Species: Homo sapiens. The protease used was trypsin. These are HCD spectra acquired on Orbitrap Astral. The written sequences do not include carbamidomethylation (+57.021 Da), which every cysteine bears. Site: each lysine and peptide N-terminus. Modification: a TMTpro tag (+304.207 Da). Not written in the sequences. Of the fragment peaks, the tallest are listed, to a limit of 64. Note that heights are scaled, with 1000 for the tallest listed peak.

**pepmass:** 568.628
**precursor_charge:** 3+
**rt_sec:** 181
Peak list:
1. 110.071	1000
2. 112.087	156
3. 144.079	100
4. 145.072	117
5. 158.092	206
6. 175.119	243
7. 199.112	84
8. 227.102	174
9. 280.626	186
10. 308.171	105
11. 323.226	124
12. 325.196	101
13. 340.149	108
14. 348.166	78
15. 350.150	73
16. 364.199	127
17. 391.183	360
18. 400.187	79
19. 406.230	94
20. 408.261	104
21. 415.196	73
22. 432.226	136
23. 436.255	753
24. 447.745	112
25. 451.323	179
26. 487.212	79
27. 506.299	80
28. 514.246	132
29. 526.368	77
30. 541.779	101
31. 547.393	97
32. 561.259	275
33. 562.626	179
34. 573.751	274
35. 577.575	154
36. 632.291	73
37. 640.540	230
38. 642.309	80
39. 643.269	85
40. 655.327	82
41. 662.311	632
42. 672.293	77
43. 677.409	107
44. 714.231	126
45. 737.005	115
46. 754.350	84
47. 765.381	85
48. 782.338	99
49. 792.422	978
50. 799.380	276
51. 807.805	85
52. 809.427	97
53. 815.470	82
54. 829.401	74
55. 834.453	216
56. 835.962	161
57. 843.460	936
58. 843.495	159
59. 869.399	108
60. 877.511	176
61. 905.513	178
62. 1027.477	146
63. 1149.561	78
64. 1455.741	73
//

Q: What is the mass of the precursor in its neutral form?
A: Applying (m/z − 1.00728) × 3 yields 1702.862 Da.

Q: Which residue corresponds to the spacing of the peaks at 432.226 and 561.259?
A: Here the gap is 129.033, a match for glutamate (E) with its residue mass of 129.043.

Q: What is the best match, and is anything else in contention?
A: MLQDLHTEQER
Assignment confidence: 0.99

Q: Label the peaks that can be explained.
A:
mz,ion
110.071,imm H
112.087,imm R-NH3
158.092,y1-NH3
175.119,y1
391.183,y6-H2O++
400.187,y6++
408.261,a1
415.196,y3-NH3
432.226,y3
436.255,b1
514.246,y8++
561.259,y4
562.626,precursor-H2O+++
662.311,y5
677.409,b3
765.381,b10++
782.338,y6-NH3
792.422,b4
799.380,y6
877.511,a5
905.513,b5
1027.477,y8

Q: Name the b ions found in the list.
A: b1, b3, b4, b5 and b10.

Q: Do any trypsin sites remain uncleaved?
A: Zero missed sites.

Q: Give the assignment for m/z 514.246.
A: m/z 514.246, ion y8++, the last 8 residues (DLHTEQER), charge 2+.

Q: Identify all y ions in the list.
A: y1, y3, y4, y5, y6 and y8.